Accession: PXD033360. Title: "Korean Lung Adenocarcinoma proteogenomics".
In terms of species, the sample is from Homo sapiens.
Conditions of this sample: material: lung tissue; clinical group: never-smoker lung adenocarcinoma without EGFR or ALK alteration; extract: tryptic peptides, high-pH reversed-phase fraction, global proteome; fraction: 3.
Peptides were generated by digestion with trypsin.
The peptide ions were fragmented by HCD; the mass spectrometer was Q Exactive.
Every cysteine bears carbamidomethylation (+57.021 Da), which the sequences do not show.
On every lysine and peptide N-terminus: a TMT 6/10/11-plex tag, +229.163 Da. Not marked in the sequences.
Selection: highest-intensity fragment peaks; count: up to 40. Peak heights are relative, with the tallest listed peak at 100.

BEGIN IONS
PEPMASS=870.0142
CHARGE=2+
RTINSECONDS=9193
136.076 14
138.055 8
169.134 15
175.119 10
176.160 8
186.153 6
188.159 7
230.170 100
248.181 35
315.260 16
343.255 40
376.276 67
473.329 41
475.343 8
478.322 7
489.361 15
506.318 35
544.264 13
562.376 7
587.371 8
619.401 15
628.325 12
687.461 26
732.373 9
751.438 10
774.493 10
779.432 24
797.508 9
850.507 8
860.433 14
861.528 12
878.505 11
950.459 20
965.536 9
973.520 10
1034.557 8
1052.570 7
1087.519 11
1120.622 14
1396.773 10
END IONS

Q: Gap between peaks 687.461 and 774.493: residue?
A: Subtraction gives 87.032, which matches the residue mass of serine (S) (87.032).

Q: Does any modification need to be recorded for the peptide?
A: No, none.

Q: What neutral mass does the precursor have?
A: A neutral mass of 1738.014 Da follows from (m/z − 1.00728) × 2.

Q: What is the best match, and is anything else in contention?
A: LYLCVSSPTIK
Conf.: 99%

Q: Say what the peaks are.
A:
imm(Y): 136.076
tag ion: 230.170
a1: 315.260
b1: 343.255
y1: 376.276
a2: 478.322
y2: 489.361
b2: 506.318
b3: 619.401
y4: 687.461
a4: 751.438
y5: 774.493
b4: 779.432
a5: 850.507
y6: 861.528
b5: 878.505
b6: 965.536
b7-H2O: 1034.557
b7: 1052.570
y8: 1120.622
y10: 1396.773

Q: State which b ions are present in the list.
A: b1, b2, b3, b4, b5, b6 and b7.

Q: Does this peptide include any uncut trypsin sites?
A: Zero.

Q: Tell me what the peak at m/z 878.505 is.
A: Identity of m/z 878.505: b5 - the first 5 residues (LYLCV), charge 1+.